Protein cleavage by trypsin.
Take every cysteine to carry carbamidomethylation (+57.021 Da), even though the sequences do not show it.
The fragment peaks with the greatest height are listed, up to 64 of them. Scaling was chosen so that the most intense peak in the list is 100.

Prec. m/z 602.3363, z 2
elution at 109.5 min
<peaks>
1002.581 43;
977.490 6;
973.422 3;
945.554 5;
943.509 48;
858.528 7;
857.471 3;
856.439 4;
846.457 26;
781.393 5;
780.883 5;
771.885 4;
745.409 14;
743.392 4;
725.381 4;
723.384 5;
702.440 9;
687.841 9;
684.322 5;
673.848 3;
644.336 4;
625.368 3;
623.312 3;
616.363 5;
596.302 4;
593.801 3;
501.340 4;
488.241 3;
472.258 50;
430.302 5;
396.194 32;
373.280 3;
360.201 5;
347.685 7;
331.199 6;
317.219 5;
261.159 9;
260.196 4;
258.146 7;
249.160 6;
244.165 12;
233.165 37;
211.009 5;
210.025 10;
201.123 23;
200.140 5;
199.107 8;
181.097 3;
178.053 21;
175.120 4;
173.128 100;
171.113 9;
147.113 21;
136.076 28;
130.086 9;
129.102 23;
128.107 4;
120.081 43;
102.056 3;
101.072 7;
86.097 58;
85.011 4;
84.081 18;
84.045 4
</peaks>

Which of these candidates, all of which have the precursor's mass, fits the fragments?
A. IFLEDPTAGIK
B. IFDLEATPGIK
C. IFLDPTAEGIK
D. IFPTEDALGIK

The answer is D. Count of matched b and y ions: 6 for A, 6 for B, 6 for C and 11 for D.

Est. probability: 0.99
Fragment annotation: immonium E-H2O (84.045), immonium K-NH3 (84.081), immonium L/I (86.097), immonium E (102.056), immonium F (120.081), y1-H2O (129.102), y1-NH3 (130.086), y1 (147.113), int. LG (171.113), int. PT-H2O (181.097), int. PT (199.107), a2 (233.165), y2 (260.196), b2 (261.159), y3 (317.219), y4 (430.302), y9 2+ (472.258), y5 (501.340), y6 (616.363), y7 (745.409), y8 (846.457), y9 (943.509)